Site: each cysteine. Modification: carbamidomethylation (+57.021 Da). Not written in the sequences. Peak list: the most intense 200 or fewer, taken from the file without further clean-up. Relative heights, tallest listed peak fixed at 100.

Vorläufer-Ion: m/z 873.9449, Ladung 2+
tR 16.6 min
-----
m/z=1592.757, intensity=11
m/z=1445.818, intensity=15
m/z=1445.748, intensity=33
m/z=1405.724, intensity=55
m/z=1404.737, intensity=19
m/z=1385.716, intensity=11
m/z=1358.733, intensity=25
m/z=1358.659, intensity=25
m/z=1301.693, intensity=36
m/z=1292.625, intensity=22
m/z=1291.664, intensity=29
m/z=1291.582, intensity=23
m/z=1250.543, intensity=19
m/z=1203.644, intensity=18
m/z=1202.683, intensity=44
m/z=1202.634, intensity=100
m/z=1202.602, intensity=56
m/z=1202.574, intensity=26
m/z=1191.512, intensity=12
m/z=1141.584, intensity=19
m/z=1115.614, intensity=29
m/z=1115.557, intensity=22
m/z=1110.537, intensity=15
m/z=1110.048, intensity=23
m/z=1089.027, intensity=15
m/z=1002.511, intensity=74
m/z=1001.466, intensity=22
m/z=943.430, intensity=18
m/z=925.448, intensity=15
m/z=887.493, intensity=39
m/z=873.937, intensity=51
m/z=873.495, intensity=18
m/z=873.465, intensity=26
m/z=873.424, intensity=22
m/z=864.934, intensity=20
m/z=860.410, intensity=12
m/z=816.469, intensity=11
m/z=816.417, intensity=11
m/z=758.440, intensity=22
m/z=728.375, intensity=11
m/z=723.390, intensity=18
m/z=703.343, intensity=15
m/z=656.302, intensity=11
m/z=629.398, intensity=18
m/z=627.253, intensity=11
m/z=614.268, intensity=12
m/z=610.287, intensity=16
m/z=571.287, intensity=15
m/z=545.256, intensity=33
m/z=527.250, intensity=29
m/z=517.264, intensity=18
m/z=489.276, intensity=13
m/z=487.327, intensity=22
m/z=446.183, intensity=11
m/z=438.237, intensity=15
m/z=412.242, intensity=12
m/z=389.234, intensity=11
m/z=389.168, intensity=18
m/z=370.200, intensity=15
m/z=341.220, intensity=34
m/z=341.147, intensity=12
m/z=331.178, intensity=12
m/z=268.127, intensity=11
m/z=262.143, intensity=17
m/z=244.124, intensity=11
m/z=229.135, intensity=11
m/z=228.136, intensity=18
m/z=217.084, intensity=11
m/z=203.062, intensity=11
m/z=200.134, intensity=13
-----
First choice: DSVSGVSLDEEAANLIK
Probability: 99%
PTMs: none; Theoretical neutral mass: 1745.8683 Da; Error: +4.0 ppm; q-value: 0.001; Precursor neutral mass: 1745.875 Da
Identified fragments:
1202.634: y11
1002.511: y9
873.937: parent++
887.493: y8
1301.693: y12
341.220: int(NLI)
545.256: b6
1445.748: y14
1115.614: y10
527.250: b6-H2O
1358.733: y13
487.327: y4
758.440: y7
864.934: parent-H2O++
228.136: int(NL)
517.264: a6
1203.644: y11 13C
389.168: b4
629.398: y6
723.390: y14++
614.268: b7-H2O
860.410: b9
446.183: b5
816.417: y16++
203.062: b2

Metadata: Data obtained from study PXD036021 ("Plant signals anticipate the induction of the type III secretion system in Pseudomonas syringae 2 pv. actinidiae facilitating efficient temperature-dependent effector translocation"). The biological material was derived from Pseudomonas syringae. Experimental condition: material: culture supernatant (secretome); medium: hrp-inducing minimal medium (HIM). Peptides were generated by digestion with trypsin. Run on TripleTOF 5600.